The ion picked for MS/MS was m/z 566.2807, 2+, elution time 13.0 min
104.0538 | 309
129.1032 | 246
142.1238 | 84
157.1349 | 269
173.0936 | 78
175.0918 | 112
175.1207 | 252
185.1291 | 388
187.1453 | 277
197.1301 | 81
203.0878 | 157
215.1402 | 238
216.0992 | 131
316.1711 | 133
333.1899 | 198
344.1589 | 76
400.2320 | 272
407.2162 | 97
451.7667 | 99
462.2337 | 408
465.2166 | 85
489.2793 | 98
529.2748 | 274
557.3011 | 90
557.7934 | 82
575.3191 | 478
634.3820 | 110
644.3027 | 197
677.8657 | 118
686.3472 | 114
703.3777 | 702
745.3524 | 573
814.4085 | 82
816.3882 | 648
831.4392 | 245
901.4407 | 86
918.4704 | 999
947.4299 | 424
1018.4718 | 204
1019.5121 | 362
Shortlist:
1. LAMATDEPQR (almost certain)
Calculated monoisotopic mass: 1130.5390 Da | Precursor error: +6.9 ppm | Explained intensity: 44% | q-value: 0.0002 | Precursor neutral mass: 1130.547 Da | Residues the ladder does not order: P8-Q9
Annotation:
104.0538 → imm. M
157.1349 → a2
173.0936 → int. AT
175.0918 → int. AM-CO
175.1207 → y1
185.1291 → b2
203.0878 → int. AM
316.1711 → b3
400.2320 → y3
465.2166 → y8-H2O²⁺
529.2748 → y4
644.3027 → y5
745.3524 → y6
816.3882 → y7
947.4299 → y8
1018.4718 → y9
Apparently also in the isolation window: LTSQQIESAR [z=2] - b2 215.1402, y3 333.1899, y4 462.2337, y5 575.3191, y6 703.3777, y7 831.4392, y8 918.4704, y9 1019.5121

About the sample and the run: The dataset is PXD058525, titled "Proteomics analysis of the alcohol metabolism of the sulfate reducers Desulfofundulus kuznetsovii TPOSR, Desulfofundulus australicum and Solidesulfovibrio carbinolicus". Peptides were produced with trypsin as the protease. Acquired on Orbitrap Exploris 480 with HCD.